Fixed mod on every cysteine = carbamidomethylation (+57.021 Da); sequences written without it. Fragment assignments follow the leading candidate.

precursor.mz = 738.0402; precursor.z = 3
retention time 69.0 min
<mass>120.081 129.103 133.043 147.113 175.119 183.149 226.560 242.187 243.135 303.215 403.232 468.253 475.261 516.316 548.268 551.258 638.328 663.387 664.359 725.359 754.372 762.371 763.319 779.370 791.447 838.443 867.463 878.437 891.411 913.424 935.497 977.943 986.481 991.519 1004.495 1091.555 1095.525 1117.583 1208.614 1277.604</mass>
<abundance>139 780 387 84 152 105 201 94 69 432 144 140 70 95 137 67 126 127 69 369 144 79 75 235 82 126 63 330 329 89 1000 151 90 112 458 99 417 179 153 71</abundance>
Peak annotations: 175.119: y1 +R | 303.215: y2 +K | 475.261: y4 +GD | 638.328: y5 +Y | 725.359: y6 +S | 838.443: y7 +L | 935.497: y8 +P | 468.253: y8(2+) | 1095.525: y9 +C | 548.268: y9(2+) | 1208.614: y10 +I | 242.187: b2 +LK | 762.371: b6 | 891.411: b7 +E | 1004.495: b8 +I | 1117.583: b9 +I | 1277.604: b10 +C | 986.481: b8-18 | 243.135: internal EI | 120.081: F immonium | 133.043: C(cam) immonium
Leading candidate: LKEEDFEIICPLSYGDKR
Conf.: 90%
Calculated mass: 2211.0882 Da
Bond coverage: 12 of 17
Organism: Fervidobacterium pennivorans
Residues whose order the peaks leave open: L1-K2, E3-F6, G15-D16
Another precursor seems to contribute: LGEHNIDVLEGNEQFINAAK (3+, m/z 737.71): 147.113: y1 | 403.232: y4 | 516.316: y5 | 551.258: b5 | 663.387: y6 | 779.370: b7 | 791.447: y7 | 878.437: b8 | 991.519: b9 | 1091.555: y10

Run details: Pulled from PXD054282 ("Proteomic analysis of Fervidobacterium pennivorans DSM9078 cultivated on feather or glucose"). Material from Fervidobacterium pennivorans DSM 9078 was analysed. Enzyme: trypsin. What were the spectra measured on? Orbitrap Exploris 480.